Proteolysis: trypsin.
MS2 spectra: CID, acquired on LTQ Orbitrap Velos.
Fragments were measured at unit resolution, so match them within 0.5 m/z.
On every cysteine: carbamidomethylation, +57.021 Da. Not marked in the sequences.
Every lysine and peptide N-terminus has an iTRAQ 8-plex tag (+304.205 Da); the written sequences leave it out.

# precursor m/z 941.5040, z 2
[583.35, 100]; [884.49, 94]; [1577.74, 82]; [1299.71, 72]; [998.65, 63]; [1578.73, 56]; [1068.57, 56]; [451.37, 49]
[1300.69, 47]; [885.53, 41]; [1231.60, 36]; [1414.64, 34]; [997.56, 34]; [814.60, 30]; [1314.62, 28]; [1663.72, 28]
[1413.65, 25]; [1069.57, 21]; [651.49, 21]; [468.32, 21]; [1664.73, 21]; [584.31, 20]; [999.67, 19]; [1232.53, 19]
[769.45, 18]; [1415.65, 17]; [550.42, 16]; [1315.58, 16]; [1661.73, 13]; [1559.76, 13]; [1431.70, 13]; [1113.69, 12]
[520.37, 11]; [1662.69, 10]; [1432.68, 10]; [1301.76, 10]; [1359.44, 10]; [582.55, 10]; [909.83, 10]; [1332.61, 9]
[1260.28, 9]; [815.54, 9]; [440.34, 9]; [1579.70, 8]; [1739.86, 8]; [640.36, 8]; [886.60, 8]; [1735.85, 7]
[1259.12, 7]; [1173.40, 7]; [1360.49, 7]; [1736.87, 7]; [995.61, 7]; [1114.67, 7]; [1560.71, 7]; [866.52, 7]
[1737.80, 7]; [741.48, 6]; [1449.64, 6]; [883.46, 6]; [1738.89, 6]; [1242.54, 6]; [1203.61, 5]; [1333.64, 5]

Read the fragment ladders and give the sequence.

A neutral mass of 1880.993 Da follows from the precursor at m/z 941.5040 with charge 2+.

y series, read from the C-terminus, beginning at water plus a proton (19.018):
y1 451.37: +432.35 = K(+304.21)
y2 550.42: +99.05 = V
y3 651.49: +101.07 = T
y4 814.60: +163.11 = Y
y5 885.53: +70.93 = A
y6 998.65: +113.12 = L/I
y7 1113.69: +115.04 = D
y 1299.71: +186.02 = a mass that would fit W, or A + D, or E + G, or S + V
y 1414.64: +114.93 = D
The whole peptide (MH+) lies 467.36 above the last y ion, matching Y with the terminal +304.21

Here is the b series, read from the N-terminus and starting from a proton (1.007):
b1 468.32: +467.31 = Y with the terminal +304.21
b2 583.35: +115.03 = D
b3 640.36: +57.01 = G
b4 769.45: +129.09 = E
b5 884.49: +115.04 = D
b6 997.56: +113.07 = L/I
b7 1068.57: +71.01 = A
b8 1231.60: +163.03 = Y
b9 1332.61: +101.01 = T
b10 1431.70: +99.09 = V
From the final b ion to the full peptide (MH+, water subtracted): 432.29 = K(+304.21)

Record: peptide YDGEDLAYTVK, matched; mass 1880.998 Da, calculated. Caveat: nothing in these steps tells L from I.

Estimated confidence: confident
Assignments: y1 = 451.37 | y2 = 550.42 | y3 = 651.49 | y4 = 814.60 | y5 = 885.53 | y6 = 998.65 | y7 = 1113.69 | y9 = 1299.71 | y10 = 1414.64 | b1 = 468.32 | b2 = 583.35 | b3 = 640.36 | b4 = 769.45 | b5 = 884.49 | b6 = 997.56 | b7 = 1068.57 | b8 = 1231.60 | b9 = 1332.61 | b10 = 1431.70 | b5-H2O = 866.52 | b9-H2O = 1314.62 | b10-H2O = 1413.65 | a1 = 440.34 | a4 = 741.48 | a8 = 1203.61 | b2 iso1 = 584.31 | y4 iso1 = 815.54 | y5 iso1 = 886.60 | y6 iso1 = 999.67 | b7 iso1 = 1069.57 | y7 iso1 = 1114.67 | b8 iso1 = 1232.53 | y9 iso1 = 1300.69 | b9-H2O iso1 = 1315.58 | b9 iso1 = 1333.64 | y10 iso1 = 1415.65 | b10 iso1 = 1432.68